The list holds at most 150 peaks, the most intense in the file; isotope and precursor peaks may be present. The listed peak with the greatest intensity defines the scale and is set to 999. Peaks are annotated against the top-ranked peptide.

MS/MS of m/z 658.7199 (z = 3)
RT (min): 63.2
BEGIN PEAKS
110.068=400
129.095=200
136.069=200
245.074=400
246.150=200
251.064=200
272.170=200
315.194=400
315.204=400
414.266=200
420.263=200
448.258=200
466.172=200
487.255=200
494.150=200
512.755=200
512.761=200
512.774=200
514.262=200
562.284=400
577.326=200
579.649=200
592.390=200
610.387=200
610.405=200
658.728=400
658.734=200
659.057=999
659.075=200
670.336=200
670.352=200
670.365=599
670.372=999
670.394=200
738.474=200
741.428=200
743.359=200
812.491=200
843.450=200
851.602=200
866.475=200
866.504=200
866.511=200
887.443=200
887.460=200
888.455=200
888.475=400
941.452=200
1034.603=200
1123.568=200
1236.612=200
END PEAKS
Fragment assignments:
* 315.204 = y3
* 562.284 = b9^2
* 414.266 = y4
* 512.755 = b8^2
* 514.262 = b4
* 610.387 = y6
* 738.474 = y7
* 887.443 = b7
* 1123.568 = b9
Peptide call: IREDLMEHVIKPVVPAK (near certain)
Modifications: none | Molecular formula: C89H152N24O24S | Calculated mass: 1973.1132 Da | Precursor error: +12.5 ppm | Backbone bonds with an ion: 8 of 16 | Measured neutral mass: 1973.138 Da | Residues the ladder does not order: I1-D4, L5-E7, P12-V13, P15-K17

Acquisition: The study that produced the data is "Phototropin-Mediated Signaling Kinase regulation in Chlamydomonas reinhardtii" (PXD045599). Species of origin: Chlamydomonas reinhardtii. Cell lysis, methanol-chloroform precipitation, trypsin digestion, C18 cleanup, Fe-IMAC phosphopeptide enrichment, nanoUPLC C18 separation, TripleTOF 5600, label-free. Protease: trypsin. Spectra were acquired on TripleTOF 5600.